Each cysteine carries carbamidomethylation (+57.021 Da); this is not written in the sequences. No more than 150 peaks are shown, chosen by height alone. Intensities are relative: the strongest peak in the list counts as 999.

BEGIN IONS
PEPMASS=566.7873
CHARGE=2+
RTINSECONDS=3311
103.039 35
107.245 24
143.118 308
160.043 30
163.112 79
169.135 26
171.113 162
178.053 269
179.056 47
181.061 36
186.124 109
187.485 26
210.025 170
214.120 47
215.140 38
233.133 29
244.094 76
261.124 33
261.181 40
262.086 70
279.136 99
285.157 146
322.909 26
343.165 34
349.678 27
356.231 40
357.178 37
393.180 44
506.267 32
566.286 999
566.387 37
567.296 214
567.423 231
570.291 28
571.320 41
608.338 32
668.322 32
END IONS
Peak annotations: y2 at 279.136, y3 at 393.180, y4 at 506.267, b2 at 171.113, b3 at 285.157, y2-CH4SO at 215.140, a2 at 143.118, int DQL at 357.178
Proposed peptides:
- GLNVDQLNM(ox)L, probability 99%
Molecular formula: C47H81N13O17S
Calculated monoisotopic mass: 1131.5594 Da
Precursor mass error: +0.6 ppm
Matched intensity: 23%
Bonds covered: 5 of 9
Source protein: Signal transducer and activator of transcription 1-alpha/beta (STAT1, P42224)
Residues: 513-522
Organism: Homo sapiens
Specificity: one end was not made by the enzyme
Order not shown by the fragments: G1-L2, V4-Q6, M9-L10

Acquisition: The enzyme used for digestion was trypsin. Instrument = Q Exactive; fragmentation = HCD.